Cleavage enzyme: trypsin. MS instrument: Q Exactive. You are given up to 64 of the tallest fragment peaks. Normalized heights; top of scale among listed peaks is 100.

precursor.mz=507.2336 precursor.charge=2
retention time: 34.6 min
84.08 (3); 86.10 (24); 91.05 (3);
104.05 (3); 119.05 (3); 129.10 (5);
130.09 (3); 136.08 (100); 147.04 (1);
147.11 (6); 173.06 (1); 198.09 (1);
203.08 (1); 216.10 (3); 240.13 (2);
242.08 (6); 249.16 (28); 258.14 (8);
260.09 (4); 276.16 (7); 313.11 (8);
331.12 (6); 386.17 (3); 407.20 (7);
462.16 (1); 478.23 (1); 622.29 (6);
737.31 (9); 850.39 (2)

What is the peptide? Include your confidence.
YLDGSAMEK
Estimated probability: 0.99

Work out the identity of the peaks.
147.11,y1
276.16,y2
407.20,y3
478.23,y4
622.29,y6
737.31,y7
850.39,y8
129.10,y1-H2O
130.09,y1-NH3
258.14,y2-H2O
249.16,a2
173.06,internal DG
198.09,internal GSA-H2O
203.08,internal AM
216.10,internal GSA
242.08,internal DGS-H2O
260.09,internal DGS
331.12,internal DGSA
84.08,Imm-K-NH3
86.10,Imm-L/I
104.05,Imm-M
136.08,Imm-Y

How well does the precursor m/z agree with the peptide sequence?
Calculated m/z 507.2341 implies an error of -0.9 ppm.